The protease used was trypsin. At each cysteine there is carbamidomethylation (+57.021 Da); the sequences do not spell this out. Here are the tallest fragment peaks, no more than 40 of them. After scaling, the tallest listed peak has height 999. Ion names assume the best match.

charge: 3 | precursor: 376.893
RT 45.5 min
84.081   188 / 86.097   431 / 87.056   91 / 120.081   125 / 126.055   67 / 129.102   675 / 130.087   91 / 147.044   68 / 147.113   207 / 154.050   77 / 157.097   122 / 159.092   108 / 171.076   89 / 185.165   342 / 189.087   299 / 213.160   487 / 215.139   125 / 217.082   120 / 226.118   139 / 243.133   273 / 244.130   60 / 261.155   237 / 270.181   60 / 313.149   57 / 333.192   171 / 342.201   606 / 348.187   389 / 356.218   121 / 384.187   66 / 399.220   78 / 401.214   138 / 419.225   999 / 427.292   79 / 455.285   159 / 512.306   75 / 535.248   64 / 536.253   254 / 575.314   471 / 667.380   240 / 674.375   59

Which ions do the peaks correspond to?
{"y4": 419.225, "y1-H2O": 129.102, "b3": 342.201, "b2": 213.160, "y6": 575.314, "immonium L/I": 86.097, "y3": 348.187, "a2": 185.165, "internal LE": 243.133, "y2": 261.155, "y1": 147.113, "immonium K-NH3": 84.081, "b4": 455.285, "y4-H2O": 401.214, "internal LE-CO": 215.139, "internal VG": 157.097, "internal LEL": 356.218, "immonium N": 87.056, "y1-NH3": 130.087, "a4": 427.292, "internal ELVG": 399.220, "internal LVG": 270.181, "y2-NH3": 244.130}

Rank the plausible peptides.
VLELVGVASNK 0.99

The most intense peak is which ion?
That's y4 at m/z 419.225, in other words the last 4 residues (ASNK), charge 1+.